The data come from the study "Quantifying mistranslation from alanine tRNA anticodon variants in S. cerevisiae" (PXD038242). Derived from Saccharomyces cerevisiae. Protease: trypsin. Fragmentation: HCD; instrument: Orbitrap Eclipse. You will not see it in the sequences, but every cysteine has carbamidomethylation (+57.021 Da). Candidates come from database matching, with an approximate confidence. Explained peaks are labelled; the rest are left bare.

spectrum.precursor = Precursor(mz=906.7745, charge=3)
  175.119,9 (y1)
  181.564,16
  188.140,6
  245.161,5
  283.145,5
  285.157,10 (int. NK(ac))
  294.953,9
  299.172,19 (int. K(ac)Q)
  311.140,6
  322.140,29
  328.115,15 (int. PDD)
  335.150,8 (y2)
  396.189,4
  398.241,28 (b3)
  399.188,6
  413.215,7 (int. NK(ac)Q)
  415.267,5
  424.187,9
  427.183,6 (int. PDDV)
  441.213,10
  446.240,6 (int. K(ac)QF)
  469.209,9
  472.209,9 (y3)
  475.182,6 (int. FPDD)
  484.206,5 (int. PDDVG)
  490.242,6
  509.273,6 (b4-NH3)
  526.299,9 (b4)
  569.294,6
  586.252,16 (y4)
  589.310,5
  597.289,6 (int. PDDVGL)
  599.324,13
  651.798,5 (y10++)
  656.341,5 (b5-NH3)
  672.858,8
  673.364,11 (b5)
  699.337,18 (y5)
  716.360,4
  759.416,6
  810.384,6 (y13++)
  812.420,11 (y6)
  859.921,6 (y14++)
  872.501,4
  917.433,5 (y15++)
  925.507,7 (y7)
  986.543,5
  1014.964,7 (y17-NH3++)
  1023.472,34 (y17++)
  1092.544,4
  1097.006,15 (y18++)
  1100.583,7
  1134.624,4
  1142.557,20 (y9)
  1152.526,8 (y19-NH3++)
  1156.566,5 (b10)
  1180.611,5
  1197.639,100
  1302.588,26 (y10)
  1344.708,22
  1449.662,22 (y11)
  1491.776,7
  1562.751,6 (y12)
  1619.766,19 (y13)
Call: LNK(ac)QFPDDVGLFCGCLLLNHCR (fairly confident, 85%); (ac)-LNKQFPDDVGLFCGCLLLNHCR (doubtful, 10%)
Positional isomers that this scan does not fully resolve.
Chemical formula: C118H184N34O34S3; Calculated monoisotopic mass: 2717.2876 Da; Error: +5.2 ppm; Bonds covered: 17 of 21; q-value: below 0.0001; Protein: Mannose-6-phosphate isomerase (PMI40, P29952); Residues: 245-266; Protein's organism: Saccharomyces cerevisiae; Neutral mass: 2717.302 Da